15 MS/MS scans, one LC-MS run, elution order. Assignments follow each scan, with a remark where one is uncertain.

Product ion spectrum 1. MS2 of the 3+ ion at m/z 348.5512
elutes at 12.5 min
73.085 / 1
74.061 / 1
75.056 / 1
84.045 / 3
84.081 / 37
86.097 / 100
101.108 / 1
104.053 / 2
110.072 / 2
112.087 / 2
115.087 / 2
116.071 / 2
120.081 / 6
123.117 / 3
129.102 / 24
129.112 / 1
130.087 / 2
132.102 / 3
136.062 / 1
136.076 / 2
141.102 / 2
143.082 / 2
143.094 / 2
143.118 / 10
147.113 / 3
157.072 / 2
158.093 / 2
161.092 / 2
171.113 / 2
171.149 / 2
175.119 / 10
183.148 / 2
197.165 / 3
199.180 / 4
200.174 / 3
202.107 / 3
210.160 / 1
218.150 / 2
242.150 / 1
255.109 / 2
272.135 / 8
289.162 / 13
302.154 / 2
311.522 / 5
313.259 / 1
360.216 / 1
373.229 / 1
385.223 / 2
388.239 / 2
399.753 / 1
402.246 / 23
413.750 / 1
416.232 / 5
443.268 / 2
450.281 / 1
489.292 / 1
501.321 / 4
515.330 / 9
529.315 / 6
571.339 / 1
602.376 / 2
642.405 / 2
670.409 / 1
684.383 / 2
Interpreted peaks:
y1 +R 175.119
y2 +N 289.162
y3 +I 402.246
y4 +L 515.330
b4 416.232
b5 +I 529.315
b6 +L 642.405
y1-NH3 158.093
y2-NH3 272.135
y3-NH3 385.223
b2-H2O 210.160
a1 101.108
a2 200.174
a4 388.239
a5 501.321
internal-GI-CO 143.118
internal-GI 171.113
internal-MGI 302.154
immonium K-NH3 84.081
immonium L/I 86.097
immonium M 104.053
immonium R-NH3 112.087
immonium R 129.112
Ranked matches:
- KVMGILINR [0.99]
Formula: C46H86N14O11S; Taxon: Homo sapiens; Precursor neutral mass: 1042.632 Da; Stretches of unproven order: K1-G4

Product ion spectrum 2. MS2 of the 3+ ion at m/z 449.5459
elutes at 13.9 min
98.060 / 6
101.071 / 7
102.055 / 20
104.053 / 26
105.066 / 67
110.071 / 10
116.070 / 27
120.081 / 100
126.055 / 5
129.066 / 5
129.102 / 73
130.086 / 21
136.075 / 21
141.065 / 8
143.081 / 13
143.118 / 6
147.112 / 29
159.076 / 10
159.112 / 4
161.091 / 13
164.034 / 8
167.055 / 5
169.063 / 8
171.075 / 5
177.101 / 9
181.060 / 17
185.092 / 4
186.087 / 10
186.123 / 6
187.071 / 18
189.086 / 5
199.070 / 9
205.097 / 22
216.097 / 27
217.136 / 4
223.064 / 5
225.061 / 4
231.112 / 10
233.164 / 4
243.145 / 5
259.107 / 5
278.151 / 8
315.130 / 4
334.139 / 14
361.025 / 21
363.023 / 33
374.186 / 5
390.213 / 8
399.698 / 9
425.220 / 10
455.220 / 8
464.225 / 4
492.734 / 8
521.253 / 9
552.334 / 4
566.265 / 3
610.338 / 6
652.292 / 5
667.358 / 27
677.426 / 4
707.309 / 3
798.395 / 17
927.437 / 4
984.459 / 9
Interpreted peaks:
y1 +K 147.112
y2 +M 278.151
y3 +F 425.220
y5 +GK 610.338
y6 +G 667.358
y7 +M 798.395
y7++ 399.698
y8 +E 927.437
y8++ 464.225
y9 +G 984.459
y9++ 492.734
y10++ +F 566.265
b2 +SQ 216.097
y1-H2O 129.102
y1-NH3 130.086
y8-H2O++ 455.220
b2-NH3 199.070
internal-GGK 243.145
internal-FGE 334.139
internal-MGGK 374.186
internal-GGKF 390.213
immonium Q 101.071
immonium E 102.055
immonium M 104.053
immonium F 120.081
Ranked matches:
- SQFGEMGGKFMK [0.99]
Formula: C59H91N15O17S2; Taxon: Homo sapiens; Precursor neutral mass: 1345.616 Da; Stretches of unproven order: S1-Q2, G8-K9

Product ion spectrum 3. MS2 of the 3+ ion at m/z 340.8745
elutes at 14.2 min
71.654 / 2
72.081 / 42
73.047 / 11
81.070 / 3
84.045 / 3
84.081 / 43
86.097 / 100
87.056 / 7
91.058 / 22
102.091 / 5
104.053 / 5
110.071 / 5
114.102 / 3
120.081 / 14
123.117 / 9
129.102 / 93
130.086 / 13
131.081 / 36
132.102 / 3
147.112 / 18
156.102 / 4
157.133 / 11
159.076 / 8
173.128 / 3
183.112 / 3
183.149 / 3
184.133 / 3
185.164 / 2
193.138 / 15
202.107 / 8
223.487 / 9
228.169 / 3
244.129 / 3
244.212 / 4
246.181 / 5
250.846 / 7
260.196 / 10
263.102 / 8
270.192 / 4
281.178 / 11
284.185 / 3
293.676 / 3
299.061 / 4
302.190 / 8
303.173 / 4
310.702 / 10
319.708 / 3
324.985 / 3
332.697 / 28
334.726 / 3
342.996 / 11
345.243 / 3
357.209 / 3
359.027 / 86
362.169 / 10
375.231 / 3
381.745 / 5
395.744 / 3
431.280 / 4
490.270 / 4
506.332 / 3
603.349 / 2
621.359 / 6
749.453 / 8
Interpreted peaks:
y1 +K 147.112
y2 +L 260.196
y4 +FV 506.332
y5 +D 621.359
y6 +K 749.453
y6++ 375.231
b2 +SA 159.076
y1-H2O 129.102
y1-NH3 130.086
y5-H2O 603.349
a2 131.081
internal-DFV 362.169
immonium V 72.081
immonium K-NH3 84.081
immonium L/I 86.097
immonium F 120.081
Ranked matches:
- SAIKDFVLK [0.99]
Formula: C48H81N11O13; Taxon: Homo sapiens; Precursor neutral mass: 1019.602 Da; Stretches of unproven order: S1-A2, F6-V7

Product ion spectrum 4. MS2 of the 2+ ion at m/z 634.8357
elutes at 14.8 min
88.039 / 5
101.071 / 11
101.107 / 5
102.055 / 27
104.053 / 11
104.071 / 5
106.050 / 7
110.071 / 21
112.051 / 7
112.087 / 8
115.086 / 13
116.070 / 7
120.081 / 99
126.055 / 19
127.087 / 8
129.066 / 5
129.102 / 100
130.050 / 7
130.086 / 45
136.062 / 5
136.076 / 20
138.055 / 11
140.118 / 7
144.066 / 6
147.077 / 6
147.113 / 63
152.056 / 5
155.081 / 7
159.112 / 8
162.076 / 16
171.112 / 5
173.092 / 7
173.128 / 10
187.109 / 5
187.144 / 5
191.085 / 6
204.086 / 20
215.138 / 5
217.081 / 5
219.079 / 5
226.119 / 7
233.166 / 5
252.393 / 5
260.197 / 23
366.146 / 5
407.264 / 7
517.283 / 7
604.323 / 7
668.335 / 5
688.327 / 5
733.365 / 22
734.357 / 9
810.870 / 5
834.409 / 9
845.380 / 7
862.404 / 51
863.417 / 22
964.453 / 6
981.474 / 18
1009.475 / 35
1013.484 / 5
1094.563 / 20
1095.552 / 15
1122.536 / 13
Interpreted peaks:
y1 +K 147.113
y2 +L 260.197
y3 +F 407.264
y8 1013.484
b4 517.283
b5 +S 604.323
b6 +E 733.365
b7 +E 862.404
b8 +F 1009.475
b9 +L 1122.536
y1-H2O 129.102
y1-NH3 130.086
y9-H2O 1094.563
y9-NH3 1095.552
b7-NH3 845.380
a7 834.409
a8 981.474
internal-SE 217.081
immonium K 101.107
immonium E 102.055
immonium R-NH3 112.087
immonium F 120.081
Ranked matches:
- RVFNSEEFLK [0.99]
Formula: C58H89N15O17; Taxon: Homo sapiens; Precursor neutral mass: 1267.657 Da; Stretches of unproven order: R1-V2, F3-N4

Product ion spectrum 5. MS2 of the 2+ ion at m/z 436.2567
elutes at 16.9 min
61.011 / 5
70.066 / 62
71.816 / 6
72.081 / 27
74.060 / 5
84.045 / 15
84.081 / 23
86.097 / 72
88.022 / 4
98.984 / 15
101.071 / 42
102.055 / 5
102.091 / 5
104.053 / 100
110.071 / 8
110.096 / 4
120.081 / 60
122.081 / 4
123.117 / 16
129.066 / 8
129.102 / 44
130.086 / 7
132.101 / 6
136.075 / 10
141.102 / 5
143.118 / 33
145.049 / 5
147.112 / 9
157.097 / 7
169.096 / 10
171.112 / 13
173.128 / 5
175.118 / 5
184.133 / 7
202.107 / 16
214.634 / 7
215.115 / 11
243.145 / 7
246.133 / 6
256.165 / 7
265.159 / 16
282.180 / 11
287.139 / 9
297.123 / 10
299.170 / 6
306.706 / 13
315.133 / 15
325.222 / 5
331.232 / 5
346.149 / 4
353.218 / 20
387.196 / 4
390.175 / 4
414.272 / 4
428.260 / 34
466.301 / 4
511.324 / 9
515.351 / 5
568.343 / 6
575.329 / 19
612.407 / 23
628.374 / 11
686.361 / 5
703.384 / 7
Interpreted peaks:
y1 +K 147.112
y3 +AL 331.232
y5 +AL 515.351
y6 +P 612.407
y6++ 306.706
b2 +GA 129.066
y1-H2O 129.102
y1-NH3 130.086
a2 101.071
internal-ALA 256.165
internal-PAL 282.180
internal-PALA 353.218
internal-PALAL 466.301
immonium P 70.066
immonium K-NH3 84.081
immonium L/I 86.097
immonium M 104.053
Ranked matches:
- GAMPALALK [0.98]
Formula: C39H70N10O10S; Taxon: Homo sapiens; Precursor neutral mass: 870.499 Da; Stretches of unproven order: G1-A2, A5-L6, A7-L8

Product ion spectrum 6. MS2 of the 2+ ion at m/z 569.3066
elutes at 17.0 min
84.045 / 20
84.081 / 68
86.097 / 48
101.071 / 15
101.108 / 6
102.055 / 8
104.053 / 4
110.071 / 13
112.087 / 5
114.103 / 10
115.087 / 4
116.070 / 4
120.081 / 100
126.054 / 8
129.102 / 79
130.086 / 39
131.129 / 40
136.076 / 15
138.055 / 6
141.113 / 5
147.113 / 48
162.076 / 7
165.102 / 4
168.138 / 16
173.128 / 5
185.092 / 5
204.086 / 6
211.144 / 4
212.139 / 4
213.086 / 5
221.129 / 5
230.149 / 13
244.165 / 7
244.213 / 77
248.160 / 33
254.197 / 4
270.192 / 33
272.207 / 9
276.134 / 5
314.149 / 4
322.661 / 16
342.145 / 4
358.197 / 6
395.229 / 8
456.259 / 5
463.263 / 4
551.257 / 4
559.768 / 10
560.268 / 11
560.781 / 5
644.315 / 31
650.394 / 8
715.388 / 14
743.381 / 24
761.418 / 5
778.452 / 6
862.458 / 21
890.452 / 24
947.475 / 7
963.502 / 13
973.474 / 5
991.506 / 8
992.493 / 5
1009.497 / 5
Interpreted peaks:
y1 +K 147.113
y2 +T 248.160
y3 +F 395.229
y5 +RV 650.394
y6 +Q 778.452
y7++ +F 463.263
b2 +(pyro)-QT 213.086
b5 +FQR 644.315
b5++ 322.661
b6 +V 743.381
b7 +F 890.452
b8 +T 991.506
y1-H2O 129.102
y1-NH3 130.086
y2-H2O 230.149
b3-H2O 342.145
b5-NH3++ 314.149
a1 84.045
a2 185.092
a6 715.388
a7 862.458
a8 963.502
immonium K-NH3 84.081
immonium Q 101.071
immonium K 101.108
immonium R-NH3 112.087
immonium F 120.081
Ranked matches:
- (pyro)-QTFQRVFTK [0.99]
Formula: C53H80N14O14; Taxon: Homo sapiens; Precursor neutral mass: 1136.599 Da; Stretches of unproven order: Q1-T2

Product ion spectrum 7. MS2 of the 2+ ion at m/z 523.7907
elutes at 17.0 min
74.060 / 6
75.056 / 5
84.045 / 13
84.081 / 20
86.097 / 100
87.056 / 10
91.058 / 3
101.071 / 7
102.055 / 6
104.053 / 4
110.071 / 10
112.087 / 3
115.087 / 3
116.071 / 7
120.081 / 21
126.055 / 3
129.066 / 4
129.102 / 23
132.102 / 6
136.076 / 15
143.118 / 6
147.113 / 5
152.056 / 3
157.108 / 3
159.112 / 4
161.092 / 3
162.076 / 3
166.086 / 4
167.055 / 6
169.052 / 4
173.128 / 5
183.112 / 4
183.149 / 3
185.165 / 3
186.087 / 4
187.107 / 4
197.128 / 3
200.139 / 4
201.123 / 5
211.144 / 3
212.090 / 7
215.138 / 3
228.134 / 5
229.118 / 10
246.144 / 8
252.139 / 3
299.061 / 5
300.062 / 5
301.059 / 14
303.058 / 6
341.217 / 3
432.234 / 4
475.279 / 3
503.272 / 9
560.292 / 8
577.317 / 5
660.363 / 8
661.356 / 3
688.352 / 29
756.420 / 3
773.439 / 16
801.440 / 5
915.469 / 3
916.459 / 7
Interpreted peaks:
y1 +L 132.102
y2 +N 246.144
b3 +RQF 432.234
b4 +A 503.272
b4++ 252.139
b5 +G 560.292
b6 +Q 688.352
b7 +I 801.440
b8 +N 915.469
y2-H2O 228.134
y2-NH3 229.118
y3-H2O 341.217
a4 475.279
a7 773.439
internal-AG 129.066
internal-GQ 186.087
immonium Q-NH3 84.045
immonium L/I 86.097
immonium N 87.056
immonium Q 101.071
immonium R-NH3 112.087
immonium F 120.081
Ranked matches:
- RQFAGQINL [0.99]
Formula: C46H75N15O13; Taxon: Homo sapiens; Precursor neutral mass: 1045.567 Da; Stretches of unproven order: R1-F3

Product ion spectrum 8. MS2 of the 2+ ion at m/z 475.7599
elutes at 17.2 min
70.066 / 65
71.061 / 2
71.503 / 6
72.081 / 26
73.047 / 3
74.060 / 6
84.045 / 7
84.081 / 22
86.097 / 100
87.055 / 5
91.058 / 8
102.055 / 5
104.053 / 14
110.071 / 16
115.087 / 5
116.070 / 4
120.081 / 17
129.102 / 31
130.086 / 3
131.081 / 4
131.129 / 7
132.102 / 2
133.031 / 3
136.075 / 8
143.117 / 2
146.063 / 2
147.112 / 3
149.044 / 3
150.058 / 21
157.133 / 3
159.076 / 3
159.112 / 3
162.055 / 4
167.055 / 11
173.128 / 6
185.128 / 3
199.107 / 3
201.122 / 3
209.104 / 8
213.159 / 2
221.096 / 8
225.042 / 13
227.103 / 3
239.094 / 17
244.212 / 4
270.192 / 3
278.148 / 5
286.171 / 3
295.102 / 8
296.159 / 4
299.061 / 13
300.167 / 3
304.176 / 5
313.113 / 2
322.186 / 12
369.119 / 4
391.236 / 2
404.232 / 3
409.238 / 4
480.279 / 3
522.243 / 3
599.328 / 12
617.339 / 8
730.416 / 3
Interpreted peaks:
y1 +M 150.058
y2 +A 221.096
b2 +HA 209.104
b3 +I 322.186
b6 +PPT 617.339
b7 +L 730.416
b3-H2O 304.176
b4-H2O++ 201.122
b6-H2O 599.328
b6-H2O++ 300.167
internal-AI-CO 157.133
internal-AI 185.128
internal-PT 199.107
internal-PPT-H2O 278.148
internal-PPT 296.159
internal-PPTLA 480.279
immonium P 70.066
immonium T 74.060
immonium L/I 86.097
immonium M 104.053
immonium H 110.071
Ranked matches:
- HAIPPTLAM [0.80]
- other [0.20]
Precursor neutral mass: 949.505 Da

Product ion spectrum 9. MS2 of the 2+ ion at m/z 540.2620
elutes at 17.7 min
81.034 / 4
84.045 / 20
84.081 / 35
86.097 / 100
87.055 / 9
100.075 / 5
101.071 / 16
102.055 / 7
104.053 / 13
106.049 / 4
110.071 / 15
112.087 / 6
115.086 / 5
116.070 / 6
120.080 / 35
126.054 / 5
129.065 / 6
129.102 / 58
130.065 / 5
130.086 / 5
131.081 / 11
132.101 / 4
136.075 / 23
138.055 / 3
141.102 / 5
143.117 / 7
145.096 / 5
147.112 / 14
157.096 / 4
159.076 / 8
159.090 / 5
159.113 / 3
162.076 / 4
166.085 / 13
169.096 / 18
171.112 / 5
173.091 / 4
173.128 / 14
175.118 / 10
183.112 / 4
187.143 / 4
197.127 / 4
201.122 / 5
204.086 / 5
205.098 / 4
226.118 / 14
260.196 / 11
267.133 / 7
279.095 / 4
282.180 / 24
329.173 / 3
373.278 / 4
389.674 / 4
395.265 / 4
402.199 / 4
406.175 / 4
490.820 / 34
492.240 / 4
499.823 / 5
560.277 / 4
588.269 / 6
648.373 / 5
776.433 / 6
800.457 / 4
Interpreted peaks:
y1 +F 166.085
y2 +T 267.133
y4 +PQ 492.240
b2 +SA 159.076
b4 +KD 402.199
b5 +W 588.269
a2 131.081
a5 560.277
immonium Q-NH3 84.045
immonium K-NH3 84.081
immonium Q 101.071
immonium F 120.080
immonium W 159.090
Ranked matches:
- SAKDWPQTF [0.90]
Formula: C50H70N12O15; Taxon: Homo sapiens; Precursor neutral mass: 1078.509 Da; Stretches of unproven order: S1-A2, K3-D4, P6-Q7

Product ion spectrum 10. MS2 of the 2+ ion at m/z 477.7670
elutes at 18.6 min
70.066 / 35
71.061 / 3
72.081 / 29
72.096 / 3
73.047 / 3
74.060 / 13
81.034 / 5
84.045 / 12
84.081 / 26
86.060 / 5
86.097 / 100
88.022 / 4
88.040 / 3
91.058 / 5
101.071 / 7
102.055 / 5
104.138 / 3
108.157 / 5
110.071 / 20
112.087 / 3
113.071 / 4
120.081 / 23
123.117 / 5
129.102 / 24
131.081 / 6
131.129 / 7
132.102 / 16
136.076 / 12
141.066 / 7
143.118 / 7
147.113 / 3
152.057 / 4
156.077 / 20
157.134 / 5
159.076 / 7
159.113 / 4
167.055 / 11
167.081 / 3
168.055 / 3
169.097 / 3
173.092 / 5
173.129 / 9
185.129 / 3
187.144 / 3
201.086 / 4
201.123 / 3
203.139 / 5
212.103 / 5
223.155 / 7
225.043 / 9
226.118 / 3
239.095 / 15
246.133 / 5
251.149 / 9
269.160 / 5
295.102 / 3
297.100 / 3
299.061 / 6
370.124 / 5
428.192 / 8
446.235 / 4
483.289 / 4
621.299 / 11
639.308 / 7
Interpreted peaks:
y1 +I 132.102
y2 +A 203.139
b2 +HI 251.149
b6 639.308
y2-H2O 185.129
b6-H2O 621.299
a2 223.155
immonium T 74.060
immonium L/I 86.097
immonium D 88.040
immonium H 110.071
Ranked matches:
- HITDATLAI [0.45]
- other [0.55]
Precursor neutral mass: 953.519 Da

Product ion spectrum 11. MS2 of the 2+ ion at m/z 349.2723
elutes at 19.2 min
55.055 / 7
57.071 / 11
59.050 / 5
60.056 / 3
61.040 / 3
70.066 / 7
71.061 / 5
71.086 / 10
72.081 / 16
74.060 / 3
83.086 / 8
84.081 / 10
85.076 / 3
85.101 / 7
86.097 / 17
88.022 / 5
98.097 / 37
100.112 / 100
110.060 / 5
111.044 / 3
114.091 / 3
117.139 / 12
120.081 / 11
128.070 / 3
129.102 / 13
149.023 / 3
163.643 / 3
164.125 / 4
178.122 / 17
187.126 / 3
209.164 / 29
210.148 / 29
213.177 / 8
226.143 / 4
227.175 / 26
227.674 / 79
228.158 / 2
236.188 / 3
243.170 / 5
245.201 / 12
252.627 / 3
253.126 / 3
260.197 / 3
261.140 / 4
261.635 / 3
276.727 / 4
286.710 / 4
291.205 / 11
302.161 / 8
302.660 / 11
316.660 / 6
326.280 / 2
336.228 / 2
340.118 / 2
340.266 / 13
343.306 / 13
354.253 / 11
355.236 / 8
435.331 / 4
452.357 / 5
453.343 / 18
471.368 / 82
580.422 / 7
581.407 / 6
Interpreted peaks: no ion series assigned
Ranked matches: unknown
Precursor neutral mass: 696.530 Da

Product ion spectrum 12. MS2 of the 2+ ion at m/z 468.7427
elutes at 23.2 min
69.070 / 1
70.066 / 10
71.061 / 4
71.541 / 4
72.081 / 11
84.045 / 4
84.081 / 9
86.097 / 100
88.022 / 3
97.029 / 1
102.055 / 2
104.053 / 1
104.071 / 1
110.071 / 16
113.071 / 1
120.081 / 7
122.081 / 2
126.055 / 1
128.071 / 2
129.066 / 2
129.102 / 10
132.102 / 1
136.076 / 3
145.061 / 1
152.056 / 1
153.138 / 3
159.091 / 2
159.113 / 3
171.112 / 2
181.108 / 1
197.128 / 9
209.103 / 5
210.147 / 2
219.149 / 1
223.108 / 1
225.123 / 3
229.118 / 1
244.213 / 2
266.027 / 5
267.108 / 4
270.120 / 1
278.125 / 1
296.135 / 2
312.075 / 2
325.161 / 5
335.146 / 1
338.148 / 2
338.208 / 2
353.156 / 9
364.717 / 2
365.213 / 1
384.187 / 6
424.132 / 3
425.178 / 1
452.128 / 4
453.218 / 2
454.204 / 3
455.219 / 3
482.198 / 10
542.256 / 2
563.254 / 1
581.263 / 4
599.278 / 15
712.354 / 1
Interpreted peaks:
y3 +HEV 384.187
y4 +A 455.219
y5 +S 542.256
y6 +G 599.278
y7 +L 712.354
b2 +(pyro)-QL 225.123
b3 +L 338.208
y2-H2O 229.118
y6-H2O 581.263
a1 84.045
a2 197.128
internal-GS 145.061
internal-LG 171.112
internal-AH-CO 181.108
internal-AH 209.103
internal-HE 267.108
internal-SAH-H2O 278.125
internal-SAH 296.135
internal-AHE 338.148
internal-GSAH 353.156
internal-SAHE 425.178
immonium V 72.081
immonium L/I 86.097
immonium E 102.055
immonium H 110.071
Ranked matches:
- (pyro)-QLLGSAHEV [0.90]
Formula: C41H65N11O14; Taxon: Homo sapiens; Precursor neutral mass: 935.471 Da; Stretches of unproven order: Q1-L2, H7-V9

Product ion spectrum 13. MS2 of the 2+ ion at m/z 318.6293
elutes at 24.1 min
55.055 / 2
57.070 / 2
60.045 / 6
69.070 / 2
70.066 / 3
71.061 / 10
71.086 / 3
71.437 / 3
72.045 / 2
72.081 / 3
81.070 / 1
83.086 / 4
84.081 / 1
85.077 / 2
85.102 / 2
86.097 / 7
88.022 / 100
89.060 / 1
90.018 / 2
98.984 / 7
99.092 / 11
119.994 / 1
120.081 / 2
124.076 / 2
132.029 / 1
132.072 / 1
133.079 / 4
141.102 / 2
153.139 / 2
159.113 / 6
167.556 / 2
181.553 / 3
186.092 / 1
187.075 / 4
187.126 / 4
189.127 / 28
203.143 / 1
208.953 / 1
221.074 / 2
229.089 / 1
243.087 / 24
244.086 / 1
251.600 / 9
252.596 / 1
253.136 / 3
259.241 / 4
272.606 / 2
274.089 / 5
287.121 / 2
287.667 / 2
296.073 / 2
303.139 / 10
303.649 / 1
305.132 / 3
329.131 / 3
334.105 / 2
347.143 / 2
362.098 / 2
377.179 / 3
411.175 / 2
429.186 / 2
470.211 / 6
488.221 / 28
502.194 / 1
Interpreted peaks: no ion series assigned
Ranked matches: none found
Precursor neutral mass: 635.244 Da

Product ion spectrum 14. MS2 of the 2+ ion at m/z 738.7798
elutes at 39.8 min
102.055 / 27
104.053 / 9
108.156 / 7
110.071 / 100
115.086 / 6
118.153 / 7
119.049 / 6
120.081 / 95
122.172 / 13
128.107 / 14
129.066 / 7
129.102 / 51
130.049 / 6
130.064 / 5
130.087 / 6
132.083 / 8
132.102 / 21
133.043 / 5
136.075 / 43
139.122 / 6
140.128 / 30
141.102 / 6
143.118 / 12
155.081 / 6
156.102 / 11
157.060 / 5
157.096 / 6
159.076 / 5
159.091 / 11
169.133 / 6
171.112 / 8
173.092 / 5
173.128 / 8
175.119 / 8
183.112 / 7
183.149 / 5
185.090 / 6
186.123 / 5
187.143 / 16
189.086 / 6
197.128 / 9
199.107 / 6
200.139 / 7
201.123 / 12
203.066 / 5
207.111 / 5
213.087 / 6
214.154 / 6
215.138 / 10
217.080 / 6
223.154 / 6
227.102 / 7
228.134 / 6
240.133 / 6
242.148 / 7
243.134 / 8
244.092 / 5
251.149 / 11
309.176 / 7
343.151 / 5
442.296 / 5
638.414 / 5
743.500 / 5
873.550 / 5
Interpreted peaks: no ion series assigned
Ranked matches: unidentified
Precursor neutral mass: 1475.545 Da

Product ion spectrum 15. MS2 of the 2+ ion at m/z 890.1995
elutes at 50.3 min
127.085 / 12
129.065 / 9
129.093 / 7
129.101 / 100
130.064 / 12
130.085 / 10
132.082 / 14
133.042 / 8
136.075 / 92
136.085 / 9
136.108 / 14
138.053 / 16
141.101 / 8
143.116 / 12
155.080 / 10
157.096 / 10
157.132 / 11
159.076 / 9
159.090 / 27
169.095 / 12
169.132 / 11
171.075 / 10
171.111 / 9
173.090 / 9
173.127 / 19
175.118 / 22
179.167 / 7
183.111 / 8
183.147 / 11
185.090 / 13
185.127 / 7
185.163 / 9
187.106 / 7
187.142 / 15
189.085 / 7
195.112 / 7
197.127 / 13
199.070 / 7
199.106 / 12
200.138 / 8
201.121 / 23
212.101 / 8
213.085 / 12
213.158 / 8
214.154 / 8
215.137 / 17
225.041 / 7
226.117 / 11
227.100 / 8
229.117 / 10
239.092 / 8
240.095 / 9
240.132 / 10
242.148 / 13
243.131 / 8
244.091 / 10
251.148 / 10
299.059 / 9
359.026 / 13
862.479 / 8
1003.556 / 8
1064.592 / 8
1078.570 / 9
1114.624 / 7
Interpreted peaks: no ion series assigned
Ranked matches: no reliable match
Precursor neutral mass: 1778.384 Da

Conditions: The sample material stems from Homo sapiens. Immunopeptidomes of renal cell carcinoma tumours from 13 patients were profiled to find tumour-specific HLA class I ligands and neoantigens. Patient exome sequencing gave personalised protein databases. Peptides were identified by database search and de novo sequencing, and each tumour's peptides were fractionated and run as a fraction series. Enzyme field: none; sample not digested. Data were collected on Q Exactive HF.